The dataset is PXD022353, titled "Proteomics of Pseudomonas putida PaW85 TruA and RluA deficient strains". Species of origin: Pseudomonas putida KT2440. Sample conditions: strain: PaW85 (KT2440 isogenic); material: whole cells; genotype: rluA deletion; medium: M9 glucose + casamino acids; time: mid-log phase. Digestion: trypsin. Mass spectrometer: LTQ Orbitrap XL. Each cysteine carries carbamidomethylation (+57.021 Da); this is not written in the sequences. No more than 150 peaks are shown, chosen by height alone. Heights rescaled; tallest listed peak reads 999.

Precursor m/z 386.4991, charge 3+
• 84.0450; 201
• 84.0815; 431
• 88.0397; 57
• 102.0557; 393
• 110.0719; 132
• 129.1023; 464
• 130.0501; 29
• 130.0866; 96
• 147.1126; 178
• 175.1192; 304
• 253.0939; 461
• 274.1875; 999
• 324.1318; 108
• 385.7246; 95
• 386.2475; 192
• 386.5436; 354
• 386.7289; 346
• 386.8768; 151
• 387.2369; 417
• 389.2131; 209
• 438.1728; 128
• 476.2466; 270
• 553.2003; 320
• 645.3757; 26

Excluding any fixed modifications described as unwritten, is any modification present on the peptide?
No, nothing to report.

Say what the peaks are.
E-H2O immonium	84.0450
a1	88.0397
E immonium	102.0557
H immonium	110.0719
y1	175.1192
b2	253.0939
y2	274.1875
b3	324.1318
y3	389.2131
b5	438.1728
y4	476.2466
b6	553.2003

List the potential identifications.
DHAGGDESDVR (confidence 99%)

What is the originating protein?
Anti-sigma F factor antagonist (PP_4364, Q88ET9), residues 67 to 77.

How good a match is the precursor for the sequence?
Expected m/z 386.4988; deviation +0.8 ppm.